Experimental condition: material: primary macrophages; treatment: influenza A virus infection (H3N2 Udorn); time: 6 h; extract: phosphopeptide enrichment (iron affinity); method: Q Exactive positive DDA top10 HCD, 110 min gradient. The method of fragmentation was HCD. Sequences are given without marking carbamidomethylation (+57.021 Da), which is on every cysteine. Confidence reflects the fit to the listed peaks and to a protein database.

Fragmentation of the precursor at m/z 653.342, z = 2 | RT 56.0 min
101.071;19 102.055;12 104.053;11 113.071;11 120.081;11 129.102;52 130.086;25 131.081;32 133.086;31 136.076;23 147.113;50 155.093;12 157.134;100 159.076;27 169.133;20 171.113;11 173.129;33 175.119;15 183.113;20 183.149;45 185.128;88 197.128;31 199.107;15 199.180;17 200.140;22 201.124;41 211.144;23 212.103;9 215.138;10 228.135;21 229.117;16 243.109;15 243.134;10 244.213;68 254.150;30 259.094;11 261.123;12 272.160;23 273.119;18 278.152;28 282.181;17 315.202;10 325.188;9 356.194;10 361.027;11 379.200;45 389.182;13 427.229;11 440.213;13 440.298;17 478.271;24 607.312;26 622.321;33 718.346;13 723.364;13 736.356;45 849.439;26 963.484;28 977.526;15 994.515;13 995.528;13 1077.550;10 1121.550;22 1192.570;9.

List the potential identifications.
1. LASANLEEVTMK | firm, 99%

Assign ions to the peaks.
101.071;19[?] 102.055;12[imm E] 104.053;11[imm M] 113.071;11[?] 120.081;11[?] 129.102;52[y1-H2O] 130.086;25[y1-NH3] 131.081;32[internal AS-CO] 133.086;31[?] 136.076;23[?] 147.113;50[y1] 155.093;12[?] 157.134;100[a2] 159.076;27[internal AS] 169.133;20[?] 171.113;11[?] 173.129;33[internal VT-CO] 175.119;15[?] 183.113;20[internal VT-H2O] 183.149;45[?] 185.128;88[b2] 197.128;31[?] 199.107;15[?] 199.180;17[?] 200.140;22[internal NL-CO] 201.124;41[internal VT] 211.144;23[?] 212.103;9[?] 215.138;10[internal LE-CO] 228.135;21[internal NL] 229.117;16[internal EV] 243.109;15[?] 243.134;10[internal LE] 244.213;68[?] 254.150;30[b3-H2O] 259.094;11[internal EE] 261.123;12[y2-NH3] 272.160;23[b3] 273.119;18[internal SAN] 278.152;28[y2] 282.181;17[?] 315.202;10[?] 325.188;9[b4-H2O] 356.194;10[?] 361.027;11[?] 379.200;45[y3] 389.182;13[?] 427.229;11[?] 440.213;13[b5-NH3] 440.298;17[?] 478.271;24[y4] 607.312;26[y5] 622.321;33[?] 718.346;13[y6-H2O] 723.364;13[?] 736.356;45[y6] 849.439;26[y7] 963.484;28[y8] 977.526;15[?] 994.515;13[?] 995.528;13[?] 1077.550;10[?] 1121.550;22[y10] 1192.570;9[?].

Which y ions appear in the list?
y1, y2, y3, y4, y5, y6, y7, y8 and y10.

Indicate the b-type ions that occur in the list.
b2 and b3.